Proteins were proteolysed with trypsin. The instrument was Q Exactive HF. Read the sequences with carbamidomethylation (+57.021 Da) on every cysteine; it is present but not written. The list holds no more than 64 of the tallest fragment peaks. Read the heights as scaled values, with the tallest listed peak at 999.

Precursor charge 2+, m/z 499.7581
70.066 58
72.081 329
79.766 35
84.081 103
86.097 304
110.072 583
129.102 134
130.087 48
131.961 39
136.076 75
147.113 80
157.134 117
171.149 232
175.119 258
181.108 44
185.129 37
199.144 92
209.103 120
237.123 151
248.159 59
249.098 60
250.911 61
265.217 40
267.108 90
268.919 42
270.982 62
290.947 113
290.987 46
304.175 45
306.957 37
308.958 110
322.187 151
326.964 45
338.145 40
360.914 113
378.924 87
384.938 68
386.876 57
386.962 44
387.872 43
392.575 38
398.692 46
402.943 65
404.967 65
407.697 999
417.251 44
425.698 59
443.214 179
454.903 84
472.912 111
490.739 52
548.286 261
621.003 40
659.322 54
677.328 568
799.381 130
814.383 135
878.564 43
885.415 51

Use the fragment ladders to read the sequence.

Precursor record: m/z 499.7581 | charge 2+ | neutral mass 997.502 Da.

y ladder from the C-terminus, baseline water + proton = 19.018:
y1 175.119: +156.101 = R
y? 548.286: +373.167 = a gap that this step does not resolve
y? 677.328: +129.042 = E
y? 814.383: +137.055 = H
y? 885.415: +71.032 = A
The whole peptide (MH+) lies 113.09 above the last y ion, matching L/I

b series, read from the N-terminus, beginning at a proton (1.007):
b2 185.129: +184.122 = a mass that would fit A + L/I
b3 322.187: +137.058 = H

The steps fix LAHE[gap 373.167]R, where a mass stands for residues that they leave open. Each L may be isoleucine.

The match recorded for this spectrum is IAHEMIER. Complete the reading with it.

Gap 373.167 -> MIE (373.167)
Whole peptide: calculated 997.502 Da, measured 997.502.

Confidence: 0.99
Interpreted peaks: imm. L/I (86.097); imm. H (110.072); a2+ (157.134); y1+ (175.119); int. AH-CO (181.108); b2+ (185.129); int. AH (209.103); int. HE-H2O (249.098); int. HE (267.108); b3-H2O+ (304.175); b3+ (322.187); int. AHE (338.145); y6-H2O++ (398.692); y6++ (407.697); y7++ (443.214); y4+ (548.286); y5-H2O+ (659.322); y5+ (677.328); y6+ (814.383); y7+ (885.415)